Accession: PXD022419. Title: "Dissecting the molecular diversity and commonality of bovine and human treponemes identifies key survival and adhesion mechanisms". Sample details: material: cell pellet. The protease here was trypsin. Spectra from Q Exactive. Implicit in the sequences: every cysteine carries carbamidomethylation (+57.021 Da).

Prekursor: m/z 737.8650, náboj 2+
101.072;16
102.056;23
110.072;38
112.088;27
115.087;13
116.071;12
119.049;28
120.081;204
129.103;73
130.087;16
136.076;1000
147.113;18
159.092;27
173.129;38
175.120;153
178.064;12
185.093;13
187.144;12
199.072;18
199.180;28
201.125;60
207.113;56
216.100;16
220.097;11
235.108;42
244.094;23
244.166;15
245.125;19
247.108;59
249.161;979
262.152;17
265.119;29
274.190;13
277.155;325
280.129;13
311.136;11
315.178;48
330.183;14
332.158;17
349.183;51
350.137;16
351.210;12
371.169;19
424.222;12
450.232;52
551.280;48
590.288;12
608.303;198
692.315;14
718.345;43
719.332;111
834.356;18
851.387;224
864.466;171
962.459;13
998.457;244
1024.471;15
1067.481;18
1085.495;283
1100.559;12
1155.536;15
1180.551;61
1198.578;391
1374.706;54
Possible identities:
1. YILSFDQGTTSSR (prob. 0.99)
PTMs: none | Elemental formula: C64H99N17O23 | Calculated monoisotopic mass: 1473.7100 Da | Cleavages seen: 10 of 12 | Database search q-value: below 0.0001 | Order not shown by the fragments: Y1-I2, D6-Q7
Fragment matches: 101.072 Imm-Q, 112.088 Imm-R-NH3, 120.081 Imm-F, 136.076 Imm-Y, 173.129 int LS-CO, 175.120 y1, 201.125 int LS, 207.113 int SF-CO, 216.100 int DQ-CO, 235.108 int SF, 244.094 int DQ, 245.125 y2-NH3, 249.161 a2, 262.152 y2, 277.155 b2, 332.158 y3-NH3, 349.183 y3, 350.137 int SFD, 450.232 y4, 551.280 y5, 590.288 y6-H2O, 608.303 y6, 718.345 y7-H2O, 719.332 y7-NH3, 834.356 y8-NH3, 851.387 y8, 998.457 y9, 1067.481 y10-H2O, 1085.495 y10, 1198.578 y11